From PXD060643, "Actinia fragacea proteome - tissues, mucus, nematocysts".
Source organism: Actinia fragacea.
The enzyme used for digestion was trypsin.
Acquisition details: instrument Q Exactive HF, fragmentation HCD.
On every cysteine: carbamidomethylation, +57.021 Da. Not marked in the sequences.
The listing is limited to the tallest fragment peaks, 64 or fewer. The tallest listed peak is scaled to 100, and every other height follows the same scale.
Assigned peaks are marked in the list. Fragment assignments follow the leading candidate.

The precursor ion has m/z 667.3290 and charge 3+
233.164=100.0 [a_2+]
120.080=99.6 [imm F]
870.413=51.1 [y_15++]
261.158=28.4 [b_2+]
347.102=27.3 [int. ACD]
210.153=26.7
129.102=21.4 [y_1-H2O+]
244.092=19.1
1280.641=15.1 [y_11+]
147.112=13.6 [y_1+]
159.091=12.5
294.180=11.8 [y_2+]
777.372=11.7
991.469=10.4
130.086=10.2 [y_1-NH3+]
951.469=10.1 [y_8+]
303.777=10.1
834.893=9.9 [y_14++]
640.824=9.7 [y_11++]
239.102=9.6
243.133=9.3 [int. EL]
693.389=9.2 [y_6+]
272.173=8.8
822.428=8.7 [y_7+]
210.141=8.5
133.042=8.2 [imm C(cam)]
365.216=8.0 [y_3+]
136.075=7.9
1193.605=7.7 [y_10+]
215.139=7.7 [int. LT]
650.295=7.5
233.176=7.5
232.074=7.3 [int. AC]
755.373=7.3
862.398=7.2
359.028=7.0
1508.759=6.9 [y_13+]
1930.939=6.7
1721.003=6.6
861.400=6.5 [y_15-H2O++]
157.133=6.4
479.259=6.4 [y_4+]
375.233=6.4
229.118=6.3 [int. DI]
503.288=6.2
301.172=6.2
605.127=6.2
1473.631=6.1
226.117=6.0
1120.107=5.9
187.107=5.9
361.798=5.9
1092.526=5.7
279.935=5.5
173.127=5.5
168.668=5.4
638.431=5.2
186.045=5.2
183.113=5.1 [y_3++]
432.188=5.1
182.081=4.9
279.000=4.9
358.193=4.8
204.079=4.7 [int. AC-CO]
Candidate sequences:
1) FIACDISNKEELTNAFK 0.99
Calculated monoisotopic mass: 1998.9721 Da; Precursor error: -3.5 ppm; Explained intensity: 64%; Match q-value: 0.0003